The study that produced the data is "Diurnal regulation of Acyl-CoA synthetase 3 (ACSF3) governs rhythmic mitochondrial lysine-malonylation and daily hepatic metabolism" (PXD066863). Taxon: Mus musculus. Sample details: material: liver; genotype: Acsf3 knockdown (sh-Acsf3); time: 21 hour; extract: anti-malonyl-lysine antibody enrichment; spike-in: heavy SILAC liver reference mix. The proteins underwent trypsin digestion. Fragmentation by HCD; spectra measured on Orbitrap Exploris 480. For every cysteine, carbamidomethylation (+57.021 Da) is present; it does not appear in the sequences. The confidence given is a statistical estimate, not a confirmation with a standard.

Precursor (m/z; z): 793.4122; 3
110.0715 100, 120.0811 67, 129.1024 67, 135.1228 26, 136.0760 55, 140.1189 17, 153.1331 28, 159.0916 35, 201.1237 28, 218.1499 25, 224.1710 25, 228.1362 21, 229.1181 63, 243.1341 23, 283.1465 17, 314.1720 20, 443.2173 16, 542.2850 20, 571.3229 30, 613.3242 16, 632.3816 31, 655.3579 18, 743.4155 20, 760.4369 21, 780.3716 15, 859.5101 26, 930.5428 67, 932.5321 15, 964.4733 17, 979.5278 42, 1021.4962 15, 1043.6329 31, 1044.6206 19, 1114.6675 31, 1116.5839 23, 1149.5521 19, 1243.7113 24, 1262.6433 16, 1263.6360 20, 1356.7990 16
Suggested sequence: GNWGHLDQVAALHWVQDNIAK[Label:13C(6)]
Estimated confidence: likely, 70%
Close rivals: another sequence or form (unlikely, 30%)
Observed mass: 2377.215 Da
Fragment assignments:
imm H: 110.0715
y8: 979.5278
imm W: 159.0916
y1: 153.1331
y1-H2O: 135.1228
y2: 224.1710
y9: 1116.5839
b12 isotope: 1263.6360
b11: 1149.5521
b17 2+: 964.4733
b12: 1262.6433
b18 2+: 1021.4962